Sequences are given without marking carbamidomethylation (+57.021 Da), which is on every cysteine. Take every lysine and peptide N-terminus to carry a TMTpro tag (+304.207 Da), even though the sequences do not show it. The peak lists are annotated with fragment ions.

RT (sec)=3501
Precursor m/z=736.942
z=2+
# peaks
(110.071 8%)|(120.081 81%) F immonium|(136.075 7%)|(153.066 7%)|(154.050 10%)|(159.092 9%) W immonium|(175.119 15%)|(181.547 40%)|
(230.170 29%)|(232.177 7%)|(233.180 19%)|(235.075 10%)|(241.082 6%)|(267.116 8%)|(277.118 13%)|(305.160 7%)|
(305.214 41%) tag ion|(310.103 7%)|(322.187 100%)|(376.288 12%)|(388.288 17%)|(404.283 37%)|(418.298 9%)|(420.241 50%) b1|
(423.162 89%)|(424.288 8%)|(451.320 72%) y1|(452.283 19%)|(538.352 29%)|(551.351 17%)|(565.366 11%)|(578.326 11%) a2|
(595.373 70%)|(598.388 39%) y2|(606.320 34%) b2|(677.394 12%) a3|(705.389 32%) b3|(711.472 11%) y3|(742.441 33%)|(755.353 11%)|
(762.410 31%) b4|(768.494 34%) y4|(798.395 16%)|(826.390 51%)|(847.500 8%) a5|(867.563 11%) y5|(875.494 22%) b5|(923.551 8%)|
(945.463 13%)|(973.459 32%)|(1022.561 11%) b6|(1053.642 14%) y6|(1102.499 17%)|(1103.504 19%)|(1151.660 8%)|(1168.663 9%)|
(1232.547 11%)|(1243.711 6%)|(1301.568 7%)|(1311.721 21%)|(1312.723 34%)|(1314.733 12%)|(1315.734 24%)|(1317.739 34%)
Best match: DWVGIFK
Conf.: 99%
Chemical formula: C59[13C]14H111N11[15N]4O16
Theoretical neutral mass: 1471.8684 Da
Intensity explained: 35%
Protein match: Tax1-binding protein 1 homolog (Tax1bp1, Q3UKC1)

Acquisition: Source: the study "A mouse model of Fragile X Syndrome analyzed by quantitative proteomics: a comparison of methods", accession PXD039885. Taxon: Mus musculus. Sample conditions: material: cerebellum; tmt mix: wild type and Fmr1 knockout. enzyme=trypsin. These are HCD spectra acquired on Orbitrap Eclipse.